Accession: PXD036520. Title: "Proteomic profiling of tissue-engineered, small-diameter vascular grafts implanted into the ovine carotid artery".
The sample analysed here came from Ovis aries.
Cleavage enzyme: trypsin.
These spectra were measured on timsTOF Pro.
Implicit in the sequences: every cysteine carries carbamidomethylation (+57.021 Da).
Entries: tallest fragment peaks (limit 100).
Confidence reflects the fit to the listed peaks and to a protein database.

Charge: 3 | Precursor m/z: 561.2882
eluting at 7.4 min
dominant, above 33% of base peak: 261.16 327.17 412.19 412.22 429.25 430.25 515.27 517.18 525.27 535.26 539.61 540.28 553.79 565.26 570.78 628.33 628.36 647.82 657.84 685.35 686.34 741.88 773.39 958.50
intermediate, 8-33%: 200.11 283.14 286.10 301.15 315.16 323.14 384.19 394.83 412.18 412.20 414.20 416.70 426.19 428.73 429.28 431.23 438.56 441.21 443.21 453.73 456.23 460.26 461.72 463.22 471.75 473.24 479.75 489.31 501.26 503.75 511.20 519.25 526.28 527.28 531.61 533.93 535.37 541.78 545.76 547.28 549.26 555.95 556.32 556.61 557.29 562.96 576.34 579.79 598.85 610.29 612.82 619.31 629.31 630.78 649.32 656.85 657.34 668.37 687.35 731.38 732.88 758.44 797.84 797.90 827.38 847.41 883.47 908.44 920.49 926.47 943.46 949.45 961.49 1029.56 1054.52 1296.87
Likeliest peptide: AQLGGPEAGKSEQPANK - near certain
PTMs: none
Calculated mass: 1680.8431 Da
Precursor mass error: -0.2 ppm
Explained intensity: 34%
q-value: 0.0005
Residues whose order the peaks leave open: A1-Q2, G9-K10, E12-Q13, P14-A15, N16-K17
Ion assignments: 261.16 y2, 429.25 y4, 686.34 y6, 773.39 y7, 958.50 y9, 479.75 y9^2+, 515.27 y10^2+, 579.79 y11^2+, 628.33 y12^2+, 685.35 y14^2+, 741.88 y15^2+, 200.11 b2, 315.16 y3-NH3, 412.22 y4-NH3, 540.28 y5-NH3, 883.47 y8-H2O, 570.78 y11-H2O^2+, 619.31 y12-H2O^2+, 647.82 y13-H2O^2+, 732.88 y15-H2O^2+, 283.14 PAN internal, 473.24 KSEQ internal